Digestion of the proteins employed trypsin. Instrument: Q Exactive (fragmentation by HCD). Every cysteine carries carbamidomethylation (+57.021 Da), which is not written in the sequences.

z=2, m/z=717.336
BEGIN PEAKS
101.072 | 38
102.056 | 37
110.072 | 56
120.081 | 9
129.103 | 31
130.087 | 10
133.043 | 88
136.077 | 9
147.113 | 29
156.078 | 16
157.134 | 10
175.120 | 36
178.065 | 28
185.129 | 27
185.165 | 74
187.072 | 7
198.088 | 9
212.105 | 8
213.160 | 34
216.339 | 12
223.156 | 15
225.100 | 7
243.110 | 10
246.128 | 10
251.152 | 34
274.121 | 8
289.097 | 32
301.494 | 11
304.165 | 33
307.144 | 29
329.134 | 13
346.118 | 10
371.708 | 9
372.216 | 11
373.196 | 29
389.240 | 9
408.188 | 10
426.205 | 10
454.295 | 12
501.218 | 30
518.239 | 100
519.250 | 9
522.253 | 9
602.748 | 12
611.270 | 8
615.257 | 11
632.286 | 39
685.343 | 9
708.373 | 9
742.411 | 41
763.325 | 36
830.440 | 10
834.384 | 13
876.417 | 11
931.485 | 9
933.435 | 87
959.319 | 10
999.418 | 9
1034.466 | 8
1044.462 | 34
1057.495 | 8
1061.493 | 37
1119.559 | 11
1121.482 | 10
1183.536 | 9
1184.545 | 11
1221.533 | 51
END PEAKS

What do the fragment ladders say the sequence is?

With a charge of 2+, the precursor at m/z 717.336 amounts to 1432.657 Da as a neutral molecule.

y-ion series, C-terminus onward, starting at 19.018 (water plus a proton):
y1 147.113: +128.095 = K
y2 307.144: +160.031 = C(+57.02)
y4 518.239: +211.095 = a gap that may be N + P (this step gives no order)
y5 632.286: +114.047 = N
y6 763.325: +131.039 = M
y7 876.417: +113.092 = L/I
y8 933.435: +57.018 = G
y9 1061.493: +128.058 = Q
y10 1221.533: +160.040 = C(+57.02)
Intact peptide (MH+) less the final y ion: 212.13 = a gap (residues unknown)

b-ion ladder, read starting at the N-terminus, from a single proton (1.007):
b2 213.160: +212.153 = a gap that may be L/I + V (this step gives no order)
b3 373.196: +160.036 = C(+57.02)

Together the steps give [212.153]CQGLMN[211.095]CK, with each open stretch written as its mass. L stands for leucine or isoleucine, which have the same mass.

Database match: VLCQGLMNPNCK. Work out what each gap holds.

212.153 Da is VL, whose residues add up to 212.152.
211.095 Da is PN, whose residues add up to 211.096.
Peptide mass: 1432.663 Da (calculated).

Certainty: firm
Peaks accounted for: 518.239 (y4), 133.043 (imm. C(cam)), 933.435 (y8), 185.165 (a2), 1221.533 (y10), 632.286 (y5), 101.072 (imm. Q), 1061.493 (y9), 763.325 (y6), 213.160 (b2), 1044.462 (y9-NH3), 289.097 (CQ internal), 129.103 (y1-H2O), 501.218 (y4-NH3), 307.144 (y2), 373.196 (b3), 147.113 (y1), 602.748 (y10-NH3²⁺), 876.417 (y7), 615.257 (y5-NH3), 346.118 (CQG internal), 246.128 (LC-CO internal), 130.087 (y1-NH3), 274.121 (LC internal), 611.270 (y10²⁺), 212.105 (NP internal)